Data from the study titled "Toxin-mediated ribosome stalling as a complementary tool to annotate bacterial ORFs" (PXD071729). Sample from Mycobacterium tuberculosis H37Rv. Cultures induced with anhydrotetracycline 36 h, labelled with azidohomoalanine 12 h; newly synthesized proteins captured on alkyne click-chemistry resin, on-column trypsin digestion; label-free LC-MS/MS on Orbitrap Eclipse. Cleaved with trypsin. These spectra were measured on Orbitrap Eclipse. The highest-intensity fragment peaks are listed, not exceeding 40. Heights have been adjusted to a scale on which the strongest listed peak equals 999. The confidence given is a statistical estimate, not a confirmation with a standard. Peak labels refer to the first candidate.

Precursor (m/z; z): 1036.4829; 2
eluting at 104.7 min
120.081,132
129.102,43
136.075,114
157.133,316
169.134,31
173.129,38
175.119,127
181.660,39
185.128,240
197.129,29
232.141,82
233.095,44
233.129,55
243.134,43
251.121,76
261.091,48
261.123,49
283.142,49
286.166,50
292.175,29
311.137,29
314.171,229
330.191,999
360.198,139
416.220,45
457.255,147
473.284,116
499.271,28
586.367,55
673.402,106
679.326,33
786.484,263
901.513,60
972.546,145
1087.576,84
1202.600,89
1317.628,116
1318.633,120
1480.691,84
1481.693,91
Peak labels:
- immonium F, 120.081
- immonium Y, 136.075
- a2, 157.133
- y1, 175.119
- b2, 185.128
- y2, 232.141
- int EM-CO, 233.095
- int LE, 243.134
- int EM, 261.091
- int FY-CO, 283.142
- int FY, 311.137
- b3, 314.171
- y3, 360.198
- y4, 473.284
- y5, 586.367
- y6, 673.402
- y7, 786.484
- y8, 901.513
- y9, 972.546
- y10, 1087.576
- y11, 1202.600
- y12, 1317.628
- y12 13C, 1318.633
- y13, 1480.691
- y13 13C, 1481.693
Top candidate: ALEMFYDDDADLSIIQGR (prob. 99%)
Mods: none | Calculated mass: 2070.9568 Da | Precursor mass error: -2.7 ppm | Matched intensity: 63% | Protein match: Ketol-acid reductoisomerase (NADP(+)) (ilvC, P9WKJ7) | Location: 2-19 | Taxon: Mycobacterium tuberculosis